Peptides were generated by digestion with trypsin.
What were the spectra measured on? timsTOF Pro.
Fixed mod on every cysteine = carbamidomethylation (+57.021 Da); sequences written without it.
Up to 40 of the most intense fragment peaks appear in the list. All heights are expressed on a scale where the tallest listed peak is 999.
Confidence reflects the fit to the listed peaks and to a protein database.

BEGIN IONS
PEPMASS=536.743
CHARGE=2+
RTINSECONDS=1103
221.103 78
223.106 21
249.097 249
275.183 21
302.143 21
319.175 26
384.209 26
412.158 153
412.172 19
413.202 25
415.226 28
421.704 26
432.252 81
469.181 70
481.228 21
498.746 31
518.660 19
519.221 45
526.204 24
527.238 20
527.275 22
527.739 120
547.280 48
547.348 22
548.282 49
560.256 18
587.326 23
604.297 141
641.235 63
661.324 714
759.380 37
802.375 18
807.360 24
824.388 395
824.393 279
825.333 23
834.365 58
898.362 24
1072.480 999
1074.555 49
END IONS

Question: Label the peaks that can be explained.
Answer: 319.175 [y3], 432.252 [y4], 547.280 [y5], 604.297 [y6], 661.324 [y7], 824.388 [y8], 481.228 [y9 2+], 249.097 [b2], 412.158 [b3], 469.181 [b4], 526.204 [b5], 641.235 [b6], 898.362 [b9], 302.143 [y3-NH3], 415.226 [y4-NH3], 807.360 [y8-NH3], 412.172 [b8-H2O 2+], 221.103 [a2], 527.739 [parent-H2O 2+], 1072.480 [parent]

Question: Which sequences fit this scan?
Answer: (pyro)-QHYGGDLSGR
Confidence: 0.99
Other candidates: none found

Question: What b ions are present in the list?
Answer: b2, b3, b4, b5, b6 and b9.

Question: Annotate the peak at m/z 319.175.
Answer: Peak m/z 319.175 -> y3: the last 3 residues (SGR), charge 1+.

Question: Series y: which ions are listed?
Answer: y3, y4, y5, y6, y7, y8 and y9.

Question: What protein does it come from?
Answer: Urocanate hydratase (hutU, B8H2R9), residues 157 to 166.